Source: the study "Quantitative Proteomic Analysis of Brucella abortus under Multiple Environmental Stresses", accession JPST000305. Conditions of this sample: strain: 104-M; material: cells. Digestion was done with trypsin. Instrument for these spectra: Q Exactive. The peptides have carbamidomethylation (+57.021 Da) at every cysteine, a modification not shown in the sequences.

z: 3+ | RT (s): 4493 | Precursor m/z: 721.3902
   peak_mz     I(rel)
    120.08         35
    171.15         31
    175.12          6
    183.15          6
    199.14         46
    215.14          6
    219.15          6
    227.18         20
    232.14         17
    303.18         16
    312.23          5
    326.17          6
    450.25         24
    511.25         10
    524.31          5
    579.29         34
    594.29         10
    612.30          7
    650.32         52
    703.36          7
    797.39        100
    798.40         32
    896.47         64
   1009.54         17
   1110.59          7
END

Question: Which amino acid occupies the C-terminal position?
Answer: Arginine, symbol R.

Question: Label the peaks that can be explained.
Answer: 175.12 y1 +R, 232.14 y2 +G, 303.18 y3 +A, 450.25 y4 +F, 579.29 y5 +E, 650.32 y6 +A, 797.39 y7 +F, 896.47 y8 +V, 1009.54 y9 +L, 1110.59 y10 +T, 199.14 b2 +VV, 312.23 b3 +I, 524.31 b5-H2O, 171.15 a2, 215.14 internal-IT, 511.25 internal-PLGNE, 612.30 internal-PLGNET, 120.08 immonium F

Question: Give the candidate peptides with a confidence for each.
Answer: VVITEPLGNETLVFAEFAGR 0.99

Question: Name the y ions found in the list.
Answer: y1, y2, y3, y4, y5, y6, y7, y8, y9 and y10.

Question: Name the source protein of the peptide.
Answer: Sugar ABC transporter, ATP-binding protein (BruAb1_0233, Q57FE4), residues 304 to 323.

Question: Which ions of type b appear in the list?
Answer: b2 and b3.